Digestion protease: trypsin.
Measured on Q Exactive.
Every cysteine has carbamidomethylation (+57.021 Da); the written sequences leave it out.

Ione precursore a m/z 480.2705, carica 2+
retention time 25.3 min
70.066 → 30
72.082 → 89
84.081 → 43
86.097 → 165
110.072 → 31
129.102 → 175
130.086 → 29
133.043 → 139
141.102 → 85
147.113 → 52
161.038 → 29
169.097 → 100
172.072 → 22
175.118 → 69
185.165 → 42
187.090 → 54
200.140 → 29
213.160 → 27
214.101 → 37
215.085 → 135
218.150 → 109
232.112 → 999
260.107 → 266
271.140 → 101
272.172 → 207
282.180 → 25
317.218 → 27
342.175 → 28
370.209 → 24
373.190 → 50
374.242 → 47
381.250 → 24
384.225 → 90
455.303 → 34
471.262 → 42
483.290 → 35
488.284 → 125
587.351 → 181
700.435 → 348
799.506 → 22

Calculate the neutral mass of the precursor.
Applying (m/z − 1.00728) × 2 yields 958.526 Da.

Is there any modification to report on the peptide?
No reportable modification.

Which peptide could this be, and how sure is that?
CVIVNGVAK 0.99

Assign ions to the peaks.
- immonium V, 72.082
- immonium K-NH3, 84.081
- immonium L/I, 86.097
- y1-H2O, 129.102
- y1-NH3, 130.086
- a1, 133.043
- y1, 147.113
- int NG, 172.072
- int VI-CO, 185.165
- y2-H2O, 200.140
- int VI, 213.160
- y2, 218.150
- a2, 232.112
- b2, 260.107
- int VNG, 271.140
- y3, 317.218
- int NGVA, 342.175
- int VNGV, 370.209
- b3, 373.190
- y4, 374.242
- int IVNG, 384.225
- prec-H2O^2, 471.262
- y5, 488.284
- y6, 587.351
- y7, 700.435
- y8, 799.506

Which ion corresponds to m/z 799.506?
Peak m/z 799.506 -> y8: the last 8 residues (VIVNGVAK), charge 1+.

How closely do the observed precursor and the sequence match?
theoretical_mz=480.2708; error=-0.6 ppm.

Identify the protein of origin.
Aminotransferase (aspC, Q0RRT8), residues 231 to 239.